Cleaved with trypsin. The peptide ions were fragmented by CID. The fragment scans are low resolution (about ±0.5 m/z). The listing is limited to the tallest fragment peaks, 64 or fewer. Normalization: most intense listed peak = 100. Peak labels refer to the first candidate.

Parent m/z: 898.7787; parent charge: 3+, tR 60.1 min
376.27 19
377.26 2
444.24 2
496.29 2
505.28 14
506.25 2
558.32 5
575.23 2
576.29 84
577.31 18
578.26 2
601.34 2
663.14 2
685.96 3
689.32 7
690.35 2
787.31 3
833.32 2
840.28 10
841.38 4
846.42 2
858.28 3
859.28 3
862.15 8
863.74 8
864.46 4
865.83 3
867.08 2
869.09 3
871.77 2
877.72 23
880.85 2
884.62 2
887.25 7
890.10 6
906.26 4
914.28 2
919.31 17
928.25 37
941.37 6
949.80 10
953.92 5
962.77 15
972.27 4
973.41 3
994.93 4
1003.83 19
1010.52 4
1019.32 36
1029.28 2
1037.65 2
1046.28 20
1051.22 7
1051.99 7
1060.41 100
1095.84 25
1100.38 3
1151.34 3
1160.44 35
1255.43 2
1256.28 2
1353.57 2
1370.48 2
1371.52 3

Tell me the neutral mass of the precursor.
The calculation (m/z − 1.00728) × 3 returns 2693.314 Da.

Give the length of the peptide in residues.
19 residues long.

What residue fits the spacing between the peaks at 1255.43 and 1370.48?
They sit 115.05 apart, and that matches aspartate (D) (residue mass 115.03).

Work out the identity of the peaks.
376.27 = y1 +K(+229.16) | 505.28 = y2 +E | 576.29 = y3 +A | 689.32 = y4 +I | 840.28 = y5 +C(+47.98) | 941.37 = y6 +T | 862.15 = y13^2+ | 496.29 = b2 +(+229.16)-HE | 787.31 = b4 +YQ | 858.28 = b5 +A | 972.27 = b6 +N | 1029.28 = b7 +G | 1255.43 = b9 +PE | 1370.48 = b10 +D | 685.96 = b10^2+ | 877.72 = b13^2+ +LNR | 928.25 = b14^2+ +T | 1003.83 = b15^2+ +C(+47.98) | 1060.41 = b16^2+ +I | 1095.84 = b17^2+ +A | 1160.44 = b18^2+ +E | 558.32 = y3-H2O | 377.26 = y1 13C | 506.25 = y2 13C | 577.31 = y3 13C | 690.35 = y4 13C | 973.41 = b6 13C

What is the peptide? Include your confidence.
* (+229.16)-HEYQANGPEDLNRTC(+47.98)IAEK(+229.16) - 0.90